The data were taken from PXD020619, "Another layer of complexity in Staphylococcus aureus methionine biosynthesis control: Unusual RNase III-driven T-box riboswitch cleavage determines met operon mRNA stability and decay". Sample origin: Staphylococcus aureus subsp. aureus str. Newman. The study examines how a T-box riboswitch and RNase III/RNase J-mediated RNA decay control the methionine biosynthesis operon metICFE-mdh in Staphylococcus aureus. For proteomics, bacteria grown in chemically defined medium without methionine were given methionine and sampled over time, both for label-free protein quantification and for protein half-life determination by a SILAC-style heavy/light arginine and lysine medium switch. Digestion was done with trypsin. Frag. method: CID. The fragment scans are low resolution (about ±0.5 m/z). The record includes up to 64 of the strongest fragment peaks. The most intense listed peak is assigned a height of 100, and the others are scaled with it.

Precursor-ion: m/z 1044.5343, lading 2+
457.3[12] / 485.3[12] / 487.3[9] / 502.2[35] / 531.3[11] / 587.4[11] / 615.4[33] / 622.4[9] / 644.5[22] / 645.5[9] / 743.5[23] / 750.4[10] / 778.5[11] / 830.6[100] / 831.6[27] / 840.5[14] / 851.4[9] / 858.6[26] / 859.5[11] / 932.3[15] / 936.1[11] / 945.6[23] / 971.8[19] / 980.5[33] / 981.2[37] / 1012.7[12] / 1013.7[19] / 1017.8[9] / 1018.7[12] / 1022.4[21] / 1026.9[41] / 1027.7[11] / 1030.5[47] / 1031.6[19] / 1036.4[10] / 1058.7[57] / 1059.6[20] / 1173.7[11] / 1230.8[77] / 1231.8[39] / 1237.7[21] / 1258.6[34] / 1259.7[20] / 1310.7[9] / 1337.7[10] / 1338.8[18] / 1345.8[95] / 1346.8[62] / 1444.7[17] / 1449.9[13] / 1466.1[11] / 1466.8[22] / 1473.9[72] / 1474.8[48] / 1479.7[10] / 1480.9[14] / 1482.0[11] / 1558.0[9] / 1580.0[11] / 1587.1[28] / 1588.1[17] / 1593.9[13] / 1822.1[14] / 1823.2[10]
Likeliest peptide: [Carbamidomethyl]-APFEIKDGDLDSVIEQVR
Confidence in the match: 0.85
Modifications: carbamidomethylation on the N-terminus | Elemental formula: C91H146N24O32 | Theoretical neutral mass: 2087.0535 Da | Precursor error: +0.3 ppm | Explained intensity: 71% | Bonds covered: 12 of 17
Fragment annotation: 485.3 -> b4-NH3+ | 502.2 -> b4+ | 531.3 -> y4+ | 587.4 -> a5+ or y10++ | 615.4 -> b5+ | 644.5 -> y5+ | 645.5 -> y5+ iso1 | 743.5 -> y6+ or b6+ | 830.6 -> y7+ | 831.6 -> y7+ iso1 | 840.5 -> b7-H2O+ | 858.6 -> b7+ | 859.5 -> b7+ iso1 | 932.3 -> y16++ | 945.6 -> y8+ | 980.5 -> y17++ | 1030.5 -> b9+ | 1031.6 -> b9+ iso1 | 1058.7 -> y9+ | 1059.6 -> y9+ iso1 | 1173.7 -> y10+ | 1230.8 -> y11+ | 1231.8 -> y11+ iso1 | 1258.6 -> b11+ | 1259.7 -> b11+ iso1 | 1345.8 -> y12+ | 1346.8 -> y12+ iso1 | 1444.7 -> b13+ | 1473.9 -> y13+ | 1474.8 -> y13+ iso1 | 1558.0 -> b14+ | 1587.1 -> y14+ | 1588.1 -> y14+ iso1